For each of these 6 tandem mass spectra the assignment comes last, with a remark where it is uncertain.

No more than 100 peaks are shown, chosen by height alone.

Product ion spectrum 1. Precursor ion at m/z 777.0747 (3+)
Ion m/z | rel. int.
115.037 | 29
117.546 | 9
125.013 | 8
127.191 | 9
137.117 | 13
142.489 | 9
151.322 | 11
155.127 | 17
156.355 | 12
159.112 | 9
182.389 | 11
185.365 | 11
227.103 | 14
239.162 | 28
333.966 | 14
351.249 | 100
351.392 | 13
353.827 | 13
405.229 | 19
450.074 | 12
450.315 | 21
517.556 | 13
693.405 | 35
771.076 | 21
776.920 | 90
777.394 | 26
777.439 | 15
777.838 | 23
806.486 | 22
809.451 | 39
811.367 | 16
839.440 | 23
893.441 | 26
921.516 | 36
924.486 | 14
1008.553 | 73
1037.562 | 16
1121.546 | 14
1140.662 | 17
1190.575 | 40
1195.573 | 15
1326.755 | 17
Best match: DK(+8.01)LDGNELDLSLSDLNEVPVK(+8.01) - probable, 90%
Mass error: -0.4 ppm
Share of listed intensity explained: 43%
Source protein: Leucine-rich repeat-containing protein 59 (LRRC59, Q96AG4)
Peak annotations: 155.127 -> y1+; 351.249 -> y3+; 450.315 -> y4+; 693.405 -> y6+; 806.486 -> y7+; 921.516 -> y8+; 1008.553 -> y9+; 893.441 -> b8+; 1121.546 -> b10+; 137.117 -> y1-H2O+; 1190.575 -> b11-H2O+; 771.076 -> precursor-H2O+++

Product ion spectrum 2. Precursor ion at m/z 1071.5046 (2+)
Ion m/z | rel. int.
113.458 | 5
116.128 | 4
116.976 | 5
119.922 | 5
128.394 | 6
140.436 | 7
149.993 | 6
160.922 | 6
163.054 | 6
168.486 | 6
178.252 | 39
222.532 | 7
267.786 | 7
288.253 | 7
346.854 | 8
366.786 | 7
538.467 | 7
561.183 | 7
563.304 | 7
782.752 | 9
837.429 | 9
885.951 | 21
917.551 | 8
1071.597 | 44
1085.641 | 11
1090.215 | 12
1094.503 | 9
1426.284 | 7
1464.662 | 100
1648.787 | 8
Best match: TTYQALPC(+57.02)LPSMYGYPNR(+10.01) - uncertain, 55%
Peak annotations: 1094.503 -> y9+; 1464.662 -> y12+; 1648.787 -> y14+

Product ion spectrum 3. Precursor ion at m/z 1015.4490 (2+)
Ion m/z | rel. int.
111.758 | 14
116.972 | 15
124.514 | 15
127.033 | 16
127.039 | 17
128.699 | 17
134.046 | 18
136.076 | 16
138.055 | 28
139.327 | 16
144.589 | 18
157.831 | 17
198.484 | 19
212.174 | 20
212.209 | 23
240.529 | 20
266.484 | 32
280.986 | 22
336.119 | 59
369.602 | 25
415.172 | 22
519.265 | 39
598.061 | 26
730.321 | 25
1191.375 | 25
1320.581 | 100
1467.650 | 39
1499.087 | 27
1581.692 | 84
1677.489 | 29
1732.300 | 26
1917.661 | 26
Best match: YGDINFDDLNSEQSYNK(+8.01) - probable, 90%
Mass error: +2.1 ppm
Share of listed intensity explained: 38%
Source protein: Retinol dehydrogenase 14 (RDH14, Q9HBH5)
Peak annotations: 519.265 -> y4+; 1320.581 -> y11+; 1467.650 -> y12+; 1581.692 -> y13+; 336.119 -> b3+; 136.076 -> imm(Y)

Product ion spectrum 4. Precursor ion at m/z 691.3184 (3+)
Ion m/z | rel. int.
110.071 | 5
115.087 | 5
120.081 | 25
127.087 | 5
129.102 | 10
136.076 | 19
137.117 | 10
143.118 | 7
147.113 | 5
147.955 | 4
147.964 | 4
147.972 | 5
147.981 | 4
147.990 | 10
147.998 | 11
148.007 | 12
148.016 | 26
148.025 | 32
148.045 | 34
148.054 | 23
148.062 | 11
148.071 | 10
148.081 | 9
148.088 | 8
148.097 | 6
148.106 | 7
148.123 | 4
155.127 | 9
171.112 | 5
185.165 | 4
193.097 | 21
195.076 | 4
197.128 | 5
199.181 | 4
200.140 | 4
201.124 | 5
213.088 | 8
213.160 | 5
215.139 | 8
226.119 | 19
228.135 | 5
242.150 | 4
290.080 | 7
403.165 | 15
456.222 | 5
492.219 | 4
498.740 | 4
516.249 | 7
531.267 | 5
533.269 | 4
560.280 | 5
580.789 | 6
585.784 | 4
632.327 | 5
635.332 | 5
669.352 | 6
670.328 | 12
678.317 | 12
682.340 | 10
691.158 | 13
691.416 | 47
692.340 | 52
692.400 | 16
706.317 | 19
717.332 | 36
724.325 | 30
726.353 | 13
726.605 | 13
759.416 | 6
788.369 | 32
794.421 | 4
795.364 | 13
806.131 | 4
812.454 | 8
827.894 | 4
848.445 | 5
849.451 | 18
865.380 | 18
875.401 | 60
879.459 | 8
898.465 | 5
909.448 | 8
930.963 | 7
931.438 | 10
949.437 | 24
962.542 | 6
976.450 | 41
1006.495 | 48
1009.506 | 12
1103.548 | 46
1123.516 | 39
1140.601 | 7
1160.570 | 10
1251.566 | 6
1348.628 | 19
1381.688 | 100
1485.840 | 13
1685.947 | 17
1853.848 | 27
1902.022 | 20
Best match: EK(+8.01)EDDVPQFTSAGENFDK(+8.01) - secure, 99%
Mass error: -0.9 ppm
Share of listed intensity explained: 26%
Source protein: Cytosol aminopeptidase (LAP3, P28838)
Peak annotations: 155.127 -> y1+; 531.267 -> y4+; 717.332 -> y6+; 788.369 -> y7+; 875.401 -> y8+; 976.450 -> y9+; 1123.516 -> y10+; 1251.566 -> y11+; 1348.628 -> y12+; 724.325 -> b6+; 949.437 -> b8+; 678.317 -> b12++; 137.117 -> y1-H2O+; 492.219 -> b4-H2O+; 706.317 -> b6-H2O+; 120.081 -> imm(F)

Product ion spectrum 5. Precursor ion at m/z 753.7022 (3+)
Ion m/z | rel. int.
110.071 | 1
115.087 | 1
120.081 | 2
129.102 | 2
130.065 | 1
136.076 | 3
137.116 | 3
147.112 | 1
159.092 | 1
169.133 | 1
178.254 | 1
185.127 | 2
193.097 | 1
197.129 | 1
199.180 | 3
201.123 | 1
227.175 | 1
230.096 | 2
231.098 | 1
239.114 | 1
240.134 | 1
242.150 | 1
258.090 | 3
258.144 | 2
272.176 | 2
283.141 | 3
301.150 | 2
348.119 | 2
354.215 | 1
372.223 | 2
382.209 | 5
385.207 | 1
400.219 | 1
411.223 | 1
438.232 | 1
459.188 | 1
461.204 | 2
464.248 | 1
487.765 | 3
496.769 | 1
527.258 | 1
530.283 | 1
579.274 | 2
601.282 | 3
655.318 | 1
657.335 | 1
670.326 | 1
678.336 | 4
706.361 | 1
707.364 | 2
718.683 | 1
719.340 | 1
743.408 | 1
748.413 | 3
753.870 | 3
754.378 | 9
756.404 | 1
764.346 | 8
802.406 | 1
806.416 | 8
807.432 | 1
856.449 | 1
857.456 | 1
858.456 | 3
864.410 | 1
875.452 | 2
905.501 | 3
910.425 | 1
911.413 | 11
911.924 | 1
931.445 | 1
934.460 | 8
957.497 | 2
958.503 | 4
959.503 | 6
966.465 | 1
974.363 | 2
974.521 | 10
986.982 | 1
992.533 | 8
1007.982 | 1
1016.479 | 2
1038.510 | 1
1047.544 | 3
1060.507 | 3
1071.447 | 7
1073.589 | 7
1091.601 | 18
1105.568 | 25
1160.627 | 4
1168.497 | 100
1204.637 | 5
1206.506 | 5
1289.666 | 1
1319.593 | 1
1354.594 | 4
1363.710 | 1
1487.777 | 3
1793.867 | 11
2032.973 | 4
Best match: K(+8.01)PVVDC(+57.02)VVSVPC(+57.02)FYTDAER(+10.01) - secure, 99%
Mass error: +0.8 ppm
Share of listed intensity explained: 51%
Source protein: Heat shock 70 kDa protein 4 (HSPA4, P34932)
Peak annotations: 185.127 -> y1+; 385.207 -> y3+; 601.282 -> y5+; 764.346 -> y6+; 911.413 -> y7+; 1071.447 -> y8+; 1168.497 -> y9+; 1354.594 -> y11+; 707.364 -> b6+; 905.501 -> b8+; 992.533 -> b9+; 496.769 -> b9++; 1091.601 -> b10+; 974.521 -> b9-H2O+; 487.765 -> b9-H2O++; 1073.589 -> b10-H2O+; 169.133 -> int. PV-CO; 197.129 -> int. PV; 230.096 -> int. PC(+57.02)-CO; 258.090 -> int. PC(+57.02); 411.223 -> int. PVVD; 670.326 -> int. PVVDC(+57.02)V; 120.081 -> imm(F); 136.076 -> imm(Y)

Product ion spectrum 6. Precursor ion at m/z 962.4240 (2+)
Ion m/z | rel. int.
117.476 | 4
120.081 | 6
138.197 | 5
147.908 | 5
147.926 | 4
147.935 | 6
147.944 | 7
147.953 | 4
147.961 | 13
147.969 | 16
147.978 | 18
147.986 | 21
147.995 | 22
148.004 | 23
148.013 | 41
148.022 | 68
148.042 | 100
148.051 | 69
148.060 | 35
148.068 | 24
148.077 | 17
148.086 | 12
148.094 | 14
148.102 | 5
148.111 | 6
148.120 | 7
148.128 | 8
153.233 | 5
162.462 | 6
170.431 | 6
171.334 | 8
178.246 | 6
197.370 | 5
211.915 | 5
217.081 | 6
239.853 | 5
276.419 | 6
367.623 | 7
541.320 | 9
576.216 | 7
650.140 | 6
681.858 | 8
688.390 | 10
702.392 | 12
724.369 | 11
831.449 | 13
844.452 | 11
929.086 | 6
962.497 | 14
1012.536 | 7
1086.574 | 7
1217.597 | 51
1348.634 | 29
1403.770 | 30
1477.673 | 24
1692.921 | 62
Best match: SETEEMGDEEVFSWLK(+8.01) - probable, 90%
Mass error: -0.0 ppm
Share of listed intensity explained: 15%
Source protein: Lysine-specific demethylase 3B (KDM3B, Q7LBC6)
Peak annotations: 541.320 -> y4+; 688.390 -> y5+; 1217.597 -> y10+; 1348.634 -> y11+; 1477.673 -> y12+; 217.081 -> b2+; 576.216 -> b5+; 120.081 -> imm(F)

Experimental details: Organism(s): Homo sapiens. The proteins were cleaved with trypsin. The spectra were recorded on Orbitrap Fusion Lumos. Peaks come from MaxQuant's processed lists, in which most multiply charged fragments are given as 1+.